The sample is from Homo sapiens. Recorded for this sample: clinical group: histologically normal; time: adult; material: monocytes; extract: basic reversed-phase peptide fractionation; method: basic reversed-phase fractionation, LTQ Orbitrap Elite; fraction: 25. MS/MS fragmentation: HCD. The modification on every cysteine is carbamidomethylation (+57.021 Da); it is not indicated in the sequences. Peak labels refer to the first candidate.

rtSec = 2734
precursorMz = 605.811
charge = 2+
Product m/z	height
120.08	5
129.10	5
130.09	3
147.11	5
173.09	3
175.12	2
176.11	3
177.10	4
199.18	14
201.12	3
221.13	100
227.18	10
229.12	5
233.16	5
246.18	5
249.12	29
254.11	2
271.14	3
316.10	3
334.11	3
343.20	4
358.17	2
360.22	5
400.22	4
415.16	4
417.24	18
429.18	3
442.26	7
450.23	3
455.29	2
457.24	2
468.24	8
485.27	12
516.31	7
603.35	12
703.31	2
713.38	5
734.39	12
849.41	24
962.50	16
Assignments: {"221.13": "a2+", "249.12": "b2+", "849.41": "y8+", "417.24": "y4+", "962.50": "y9+", "603.35": "y6+", "734.39": "y7+", "516.31": "y5+", "147.11": "y1+", "229.12": "internal-ID", "246.18": "y2+", "360.22": "y3+", "129.10": "y1-H2O+", "120.08": "imm(F)", "343.20": "y3-NH3+", "400.22": "y4-NH3+", "271.14": "internal-VGN", "201.12": "internal-ID-CO", "334.11": "internal-DMS", "130.09": "y1-NH3+", "316.10": "internal-DMS-H2O", "358.17": "internal-SVGN"}
Putative IDs: {"TFIDMSVGNVK": "99%"}
PTMs: none | Molecular formula: C53H87N13O17S | Cleavages seen: 9 of 10 | Protein's organism: Homo sapiens | Observed mass: 1209.607 Da | Stretches of unproven order: T1-F2